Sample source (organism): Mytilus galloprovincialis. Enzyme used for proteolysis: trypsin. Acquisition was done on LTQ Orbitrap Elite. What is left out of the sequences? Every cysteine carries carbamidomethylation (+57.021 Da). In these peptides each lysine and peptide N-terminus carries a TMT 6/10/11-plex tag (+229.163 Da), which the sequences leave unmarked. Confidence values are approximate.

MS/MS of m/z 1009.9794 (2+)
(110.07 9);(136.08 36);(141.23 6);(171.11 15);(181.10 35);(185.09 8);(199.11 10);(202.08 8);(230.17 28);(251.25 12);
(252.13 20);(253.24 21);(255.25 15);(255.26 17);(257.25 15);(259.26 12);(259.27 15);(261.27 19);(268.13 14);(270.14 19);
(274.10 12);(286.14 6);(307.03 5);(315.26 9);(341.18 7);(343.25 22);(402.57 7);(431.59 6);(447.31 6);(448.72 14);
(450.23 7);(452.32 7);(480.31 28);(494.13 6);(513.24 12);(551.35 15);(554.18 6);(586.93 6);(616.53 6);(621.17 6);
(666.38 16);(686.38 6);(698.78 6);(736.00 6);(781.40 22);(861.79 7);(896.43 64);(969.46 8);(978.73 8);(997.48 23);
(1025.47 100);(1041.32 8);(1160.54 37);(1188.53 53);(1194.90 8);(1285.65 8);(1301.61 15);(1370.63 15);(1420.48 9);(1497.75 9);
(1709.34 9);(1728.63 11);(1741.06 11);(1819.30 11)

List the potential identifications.
LHADDDEYLSPTAASNA
Confidence: firm
Close rivals: nothing close

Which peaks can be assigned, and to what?
110.07 [Imm-H]; 136.08 [Imm-Y]; 171.11 [internal-PT-CO]; 181.10 [internal-PT-H2O]; 185.09 [internal-SP]; 199.11 [internal-PT]; 202.08 [internal-SN]; 230.17 [whole tag]; 252.13 [internal-PTA-H2O]; 268.13 [internal-SPT-H2O]; 270.14 [internal-PTA]; 274.10 [y3-NH3]; 286.14 [internal-SPT]; 315.26 [a1]; 341.18 [internal-PTAA]; 343.25 [b1]; 452.32 [a2]; 480.31 [b2]; 551.35 [b3]; 666.38 [b4]; 781.40 [b5]; 896.43 [b6]; 997.48 [a7]; 1025.47 [b7]; 1160.54 [a8]; 1188.53 [b8]; 1301.61 [b9]; 1370.63 [b10-H2O]

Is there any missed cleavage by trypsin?
It has none.

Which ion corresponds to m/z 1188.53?
m/z 1188.53 represents b8, namely the first 8 residues (LHADDDEY), charge 1+.

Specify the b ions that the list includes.
b1, b2, b3, b4, b5, b6, b7, b8 and b9.